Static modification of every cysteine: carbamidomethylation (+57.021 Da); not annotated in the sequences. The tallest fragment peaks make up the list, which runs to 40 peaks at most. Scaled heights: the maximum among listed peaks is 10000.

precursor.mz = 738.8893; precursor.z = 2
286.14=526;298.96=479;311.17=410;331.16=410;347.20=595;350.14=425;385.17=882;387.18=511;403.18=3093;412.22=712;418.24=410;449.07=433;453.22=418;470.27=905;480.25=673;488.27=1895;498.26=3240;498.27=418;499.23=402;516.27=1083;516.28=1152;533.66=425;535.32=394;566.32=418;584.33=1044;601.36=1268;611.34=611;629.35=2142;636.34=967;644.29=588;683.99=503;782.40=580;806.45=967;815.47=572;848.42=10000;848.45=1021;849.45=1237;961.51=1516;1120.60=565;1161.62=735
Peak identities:
347.20  y3
385.17  b4-H2O
403.18  b4
418.24  y4
488.27  a5
498.26  b5-H2O
516.27  b5
601.36  a6
611.34  b6-H2O
629.35  b6
636.34  y6
848.42  y8
961.51  y9
1161.62  y11
Likeliest peptide: SLDSLLPDAFATAR (99%)
Calculated mass: 1475.7620 Da
Explained intensity: 64%
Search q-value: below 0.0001
Taxon: Brucella abortus

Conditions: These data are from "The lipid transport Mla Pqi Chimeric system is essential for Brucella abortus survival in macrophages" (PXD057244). Biological source: Brucella abortus. Sample conditions: material: cell lysate; extract: Strep-tag affinity pull-down of MpcA (MagStrep XT beads). Protein cleavage by trypsin. Instrument = timsTOF Pro.